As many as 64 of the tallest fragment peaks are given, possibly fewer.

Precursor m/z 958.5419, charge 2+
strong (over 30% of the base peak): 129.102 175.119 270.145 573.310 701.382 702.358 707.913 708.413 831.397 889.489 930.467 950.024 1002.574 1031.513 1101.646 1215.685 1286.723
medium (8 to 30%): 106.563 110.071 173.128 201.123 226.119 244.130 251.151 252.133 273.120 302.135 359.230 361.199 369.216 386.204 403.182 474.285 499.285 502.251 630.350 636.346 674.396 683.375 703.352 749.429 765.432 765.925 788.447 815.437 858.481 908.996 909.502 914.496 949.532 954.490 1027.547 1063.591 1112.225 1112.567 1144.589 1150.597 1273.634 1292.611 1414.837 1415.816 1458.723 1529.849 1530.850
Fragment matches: 173.128 a2, 175.119 y1, 201.123 b2, 244.130 int(DK), 270.145 b3-H2O, 302.135 int(SVD), 361.199 y2, 369.216 b4-H2O, 403.182 int(TSVD), 474.285 y3, 502.251 b5, 630.350 b6, 674.396 y5, 683.375 b7-H2O, 701.382 b7, 707.913 y12²⁺, 708.413 y12²⁺ iso1, 765.432 y13²⁺, 788.447 y6, 815.437 b8, 858.481 y15²⁺, 889.489 y7, 908.996 y16²⁺, 914.496 b9, 949.532 prec-H2O²⁺, 950.024 prec-NH3²⁺, 1002.574 y8, 1101.646 y9, 1215.685 y10, 1286.723 y11, 1529.849 y13, 1530.850 y13 iso1
Proposed peptides:
- VTSVDKANVLTNSLLWR [highly likely]
Modified residues: none | Elemental formula: C85H142N24O26 | Monoisotopic mass: 1915.0527 Da | Error: +8.6 ppm | Explained intensity: 57% | Bond coverage: 14 of 16 | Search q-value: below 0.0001
Probably mixed in: TGNLLHLSGGISVNGDDKYFGKVGQELTVEEGQAAAR, 4+, precursor 958.49. Ions: 273.120 b3, 386.204 b4, 499.285 b5, 573.310 y6, 636.346 b6, 702.358 y7, 749.429 b7, 831.397 y8, 930.467 y9, 1031.513 y10, 1063.591 b11, 1273.634 y12, 1458.723 y14

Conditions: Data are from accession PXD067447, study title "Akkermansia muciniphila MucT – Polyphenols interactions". The biological source of the sample is Akkermansia muciniphila ATCC BAA-835. Sample details: strain: MucT (ATCC BAA-835); material: cells; medium: basal medium; treatment: vehicle control; time: 12 h. The peptides result from digestion with trypsin. These are HCD spectra acquired on Orbitrap Exploris 480.